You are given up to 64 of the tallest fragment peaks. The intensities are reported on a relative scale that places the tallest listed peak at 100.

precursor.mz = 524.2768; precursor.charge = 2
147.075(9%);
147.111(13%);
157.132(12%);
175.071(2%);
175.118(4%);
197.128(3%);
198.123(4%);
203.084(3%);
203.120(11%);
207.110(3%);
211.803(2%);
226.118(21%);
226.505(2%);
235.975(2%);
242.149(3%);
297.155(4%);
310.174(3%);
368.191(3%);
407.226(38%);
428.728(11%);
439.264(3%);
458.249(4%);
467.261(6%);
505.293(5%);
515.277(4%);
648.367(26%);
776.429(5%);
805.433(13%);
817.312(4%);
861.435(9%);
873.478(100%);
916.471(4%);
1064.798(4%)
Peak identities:
147.075,a2
147.111,y1
175.071,b2
197.128,internal VP
198.123,internal PQ-CO
226.118,internal PQ
242.149,internal AAV
297.155,internal PQA
310.174,y2
368.191,internal PQAA
407.226,y3
428.728,y8-NH3 2+
467.261,internal PQAAV
648.367,y6
776.429,y7
873.478,y8
Rank 1: SSPQAAVPYK - confident
Modifications: none | Formula: C47H74N12O15 | Calculated monoisotopic mass: 1046.5397 Da | Precursor mass error: -0.6 ppm | Explained intensity: 74% | Bond coverage: 6 of 9 | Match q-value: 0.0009 | Residues whose order the peaks leave open: A5-V7

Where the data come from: The sample was prepared from Homo sapiens. The sample: strain: HCT116; material: cells; treatment: doxorubicin and biotin; dose: doxorubicin 1 µM; biotin 50 µM; time: 24 h; medium: McCoy's 5A with dialyzed FBS; extract: streptavidin enrichment of biotinylated proteins. Proteins were subjected to digestion with trypsin. Data were collected on Q Exactive. These are deconvoluted peaks, so an ion of higher charge, the precursor included, can appear at its 1+ m/z.